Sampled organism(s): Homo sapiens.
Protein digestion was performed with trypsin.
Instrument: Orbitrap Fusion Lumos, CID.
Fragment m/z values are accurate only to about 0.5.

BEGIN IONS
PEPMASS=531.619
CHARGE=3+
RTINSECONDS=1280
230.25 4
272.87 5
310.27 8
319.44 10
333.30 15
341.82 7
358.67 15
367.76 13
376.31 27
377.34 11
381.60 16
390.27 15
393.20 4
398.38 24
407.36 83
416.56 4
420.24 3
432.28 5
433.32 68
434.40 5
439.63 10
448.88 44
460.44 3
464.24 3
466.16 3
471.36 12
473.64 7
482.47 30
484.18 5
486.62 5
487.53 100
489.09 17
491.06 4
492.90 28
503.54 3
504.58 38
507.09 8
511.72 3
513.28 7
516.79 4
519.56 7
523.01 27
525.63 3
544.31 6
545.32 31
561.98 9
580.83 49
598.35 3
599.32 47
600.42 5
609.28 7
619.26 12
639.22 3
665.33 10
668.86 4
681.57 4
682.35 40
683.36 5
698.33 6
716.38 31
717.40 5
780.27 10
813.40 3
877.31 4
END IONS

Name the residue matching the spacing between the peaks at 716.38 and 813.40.
Measured gap 97.02 versus residue mass 97.05: a match to proline (P).

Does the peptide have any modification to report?
Yes, this peptide carries a TMT 6/10/11-plex tag on the N-terminus, phosphorylation on T4 and a TMT 6/10/11-plex tag on K10.

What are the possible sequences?
* [TMT6plex]-QIQT[Phospho]PPDAGK[TMT6plex], 0.99

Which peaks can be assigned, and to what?
m/z 487.53: b6^2
m/z 407.36: y6^2
m/z 433.32: y2
m/z 580.83: b8^2
m/z 599.32: b3
m/z 448.88: y7-98^2
m/z 682.35: b4-98
m/z 504.58: y3
m/z 545.32: b7^2
m/z 716.38: y5
m/z 376.31: y1
m/z 398.38: y6-18^2
m/z 390.27: b5-98^2
m/z 358.67: y5^2
m/z 471.36: b2
m/z 619.26: y4
m/z 780.27: b4
m/z 439.63: b5^2
m/z 561.98: y8^2
m/z 310.27: y4^2
m/z 683.36: b4-98 M+1
m/z 434.40: y2 M+1
m/z 717.40: y5 M+1
m/z 877.31: b5
m/z 813.40: y6

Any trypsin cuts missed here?
No missed sites.

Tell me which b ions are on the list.
b2, b3, b4, b5, b6, b7 and b8.

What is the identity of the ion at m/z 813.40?
The signal at m/z 813.40 corresponds to y6, namely the last 6 residues (PPDAGK), charge 1+.